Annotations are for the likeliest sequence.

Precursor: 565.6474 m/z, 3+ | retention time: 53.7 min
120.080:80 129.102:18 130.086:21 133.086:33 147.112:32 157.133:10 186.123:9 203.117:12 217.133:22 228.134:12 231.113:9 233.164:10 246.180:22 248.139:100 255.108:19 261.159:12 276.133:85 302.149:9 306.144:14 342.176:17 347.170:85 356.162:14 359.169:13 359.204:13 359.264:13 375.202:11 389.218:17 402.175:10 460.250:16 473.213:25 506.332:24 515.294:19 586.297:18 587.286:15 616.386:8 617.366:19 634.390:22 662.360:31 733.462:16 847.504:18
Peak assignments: y1 = 147.112, y2 = 246.180, y3 = 359.264, y4 = 506.332, y5 = 634.390, y6 = 733.462, y7 = 847.504, b2 = 276.133, b3 = 347.170, b4 = 460.250, y1-H2O = 129.102, y1-NH3 = 130.086, y5-NH3 = 617.366, b6-H2O = 586.297, a2 = 248.139, int(VQ) = 228.134, int(FL-CO) = 233.164, int(FL) = 261.159, int(GPF) = 302.149, int(NVQ) = 342.176, int(PFN) = 359.169, int(VQF) = 375.202, int(QFL) = 389.218, imm. F = 120.080
Possible identities:
- (cam)-AFAISGPFNVQFLVK | 75%

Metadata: Experimental condition: genotype: wild type. Enzymatic digestion was performed using trypsin. The fragmentation method was HCD.